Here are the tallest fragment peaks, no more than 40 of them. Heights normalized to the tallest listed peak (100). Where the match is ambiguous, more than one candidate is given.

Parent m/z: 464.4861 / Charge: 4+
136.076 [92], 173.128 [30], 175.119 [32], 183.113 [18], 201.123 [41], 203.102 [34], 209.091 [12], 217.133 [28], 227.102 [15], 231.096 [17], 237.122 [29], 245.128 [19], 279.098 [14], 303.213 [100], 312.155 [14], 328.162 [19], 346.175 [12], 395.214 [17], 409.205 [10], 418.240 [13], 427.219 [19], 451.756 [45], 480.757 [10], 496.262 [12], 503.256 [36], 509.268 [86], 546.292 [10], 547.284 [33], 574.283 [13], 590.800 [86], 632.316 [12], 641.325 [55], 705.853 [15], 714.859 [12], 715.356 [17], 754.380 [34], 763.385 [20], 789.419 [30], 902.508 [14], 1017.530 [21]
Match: VTEPFTYDLK(gg)EDKR
Assignment confidence: 99%
PTMs: a diglycine remnant of ubiquitin on K10 | Theoretical neutral mass: 1853.9159 Da | Precursor mass error: -0.3 ppm | Backbone bonds with an ion: 12 of 13 | Source protein: Interferon-activable protein 204 (Ifi204, P0DOV2) | Residues: 440-453 | Organism: Mus musculus | Observed mass: 1853.915 Da | Residues whose order the peaks leave open: V1-T2
Fragment matches:
303.213  y2
136.076  Y immonium
509.268  y7(2+)
590.800  y8(2+)
641.325  y9(2+)
451.756  y6(2+)
201.123  b2
203.102  TE-28 internal
754.380  y11-18(2+)
547.284  y4
175.119  y1
173.128  a2
789.419  y5
217.133  PF-28 internal
1017.530  y7
763.385  y11(2+)
427.219  b4
245.128  PF internal
183.113  b2-18
395.214  y5(2+)
231.096  TE internal
715.356  y10(2+) M+1
705.853  y10-18(2+)
227.102  EP internal
312.155  b3-18
279.098  YD internal
902.508  y6
574.283  b5
418.240  y3
632.316  y9-18(2+)
346.175  PFT internal
714.859  y10(2+)
209.091  EP-18 internal
409.205  b4-18
546.292  a5

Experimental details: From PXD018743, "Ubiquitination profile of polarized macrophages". organism=Mus musculus. Sample conditions: material: macrophages; treatment: vehicle (PBS); extract: K-ε-GG ubiquitin remnant peptide enrichment. The proteins had been digested by trypsin. Mass spectrometer Q Exactive, fragmentation HCD.